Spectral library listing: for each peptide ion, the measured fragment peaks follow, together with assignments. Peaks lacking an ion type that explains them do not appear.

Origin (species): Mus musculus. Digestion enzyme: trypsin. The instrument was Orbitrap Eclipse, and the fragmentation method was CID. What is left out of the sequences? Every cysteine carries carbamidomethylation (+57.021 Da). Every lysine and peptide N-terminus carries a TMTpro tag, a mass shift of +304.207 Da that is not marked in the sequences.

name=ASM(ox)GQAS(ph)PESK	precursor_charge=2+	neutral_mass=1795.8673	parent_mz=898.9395
# m/z  Rel. Int.  assignment
376.251  0.08  b1
451.320  0.08  y1
463.284  0.04  b2
538.352  0.15  y2
610.319  0.04  b3
731.401  0.05  b5-CH4SO
746.437  0.06  y4-H2O
764.447  0.73  y4
795.399  0.12  b5
833.468  0.06  y5-H3PO4
866.434  0.14  b6
866.941  1.00  prec-CH4SO++
904.506  0.12  y6-H3PO4
935.458  0.63  b7-H3PO4
1089.585  0.07  y8-H3PO4
1161.553  0.08  b9-H3PO4
1187.561  0.04  y8
1259.528  0.08  b9
1323.653  0.07  y10-H3PO4
1328.550  0.06  b10-H2O
1421.629  0.05  y10
Match probability: 0.99